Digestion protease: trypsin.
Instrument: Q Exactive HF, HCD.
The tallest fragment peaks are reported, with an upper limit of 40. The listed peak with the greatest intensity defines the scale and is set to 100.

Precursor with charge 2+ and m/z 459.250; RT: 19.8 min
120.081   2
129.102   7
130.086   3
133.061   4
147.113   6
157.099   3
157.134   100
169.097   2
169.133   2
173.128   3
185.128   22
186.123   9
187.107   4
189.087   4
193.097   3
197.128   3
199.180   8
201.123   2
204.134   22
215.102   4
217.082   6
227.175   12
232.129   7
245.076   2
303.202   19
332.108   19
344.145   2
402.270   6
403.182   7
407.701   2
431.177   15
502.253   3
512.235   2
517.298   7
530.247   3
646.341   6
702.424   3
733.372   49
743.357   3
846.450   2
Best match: ALSEDVVGK, probability 0.99
Molecular formula: C39H68N10O15 | Explained intensity: 83% | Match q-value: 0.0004
Interpreted peaks: 129.10 = y1-18, 130.09 = y1-17, 147.11 = y1, 157.10 = internal VG, 157.13 = a2, 173.13 = internal LS-28, 185.13 = b2, 186.12 = y2-18, 187.11 = y2-17, 189.09 = internal SE-28, 201.12 = internal LS, 204.13 = y2, 215.10 = internal DV, 217.08 = internal SE, 245.08 = internal ED, 303.20 = y3, 332.11 = internal SED, 344.15 = internal EDV, 402.27 = y4, 431.18 = internal SEDV, 517.30 = y5, 646.34 = y6, 733.37 = y7, 846.45 = y8